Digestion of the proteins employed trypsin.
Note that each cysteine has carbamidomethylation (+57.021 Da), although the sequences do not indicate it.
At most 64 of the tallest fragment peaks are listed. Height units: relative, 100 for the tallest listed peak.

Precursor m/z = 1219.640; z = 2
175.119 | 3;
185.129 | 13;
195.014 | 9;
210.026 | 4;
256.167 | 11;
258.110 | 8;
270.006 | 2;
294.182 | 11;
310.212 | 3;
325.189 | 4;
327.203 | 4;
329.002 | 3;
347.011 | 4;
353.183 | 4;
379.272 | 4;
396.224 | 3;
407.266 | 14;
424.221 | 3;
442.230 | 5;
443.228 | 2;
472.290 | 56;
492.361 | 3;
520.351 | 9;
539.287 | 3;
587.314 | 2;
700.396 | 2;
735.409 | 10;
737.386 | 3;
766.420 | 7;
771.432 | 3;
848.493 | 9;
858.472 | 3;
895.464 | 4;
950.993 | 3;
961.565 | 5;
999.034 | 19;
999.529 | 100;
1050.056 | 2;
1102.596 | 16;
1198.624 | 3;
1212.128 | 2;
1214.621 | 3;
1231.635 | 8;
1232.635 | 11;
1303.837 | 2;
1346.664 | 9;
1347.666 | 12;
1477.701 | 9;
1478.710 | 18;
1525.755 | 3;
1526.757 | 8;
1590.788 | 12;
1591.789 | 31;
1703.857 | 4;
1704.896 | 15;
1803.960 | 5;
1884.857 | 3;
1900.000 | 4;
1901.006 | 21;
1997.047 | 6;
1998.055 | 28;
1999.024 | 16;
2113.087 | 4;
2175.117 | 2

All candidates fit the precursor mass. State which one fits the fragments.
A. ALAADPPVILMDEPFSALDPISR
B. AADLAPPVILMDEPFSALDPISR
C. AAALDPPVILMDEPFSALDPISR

A, peptide ALAADPPVILMDEPFSALDPISR. Tally of matched b and y ions: 23 for A, 21 for B and 21 for C.

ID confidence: 99%
Annotated peaks:
175.119  y1
185.129  b2
256.167  b3
258.110  int(AAD)
294.182  int(PPV)
310.212  int(PVI)
327.203  b4
407.266  int(PPVI)
424.221  b5-H2O
442.230  b5
472.290  y4
520.351  int(PPVIL)
539.287  b6
587.314  y5
700.396  y6
735.409  b8
771.432  y7
848.493  b9
858.472  y8
961.565  b10
999.034  y18 2+
1102.596  y10
1214.621  y11-NH3
1231.635  y11
1232.635  y11 isotope
1346.664  y12
1347.666  y12 isotope
1477.701  y13
1590.788  y14
1703.857  y15
1900.000  y17
1997.047  y18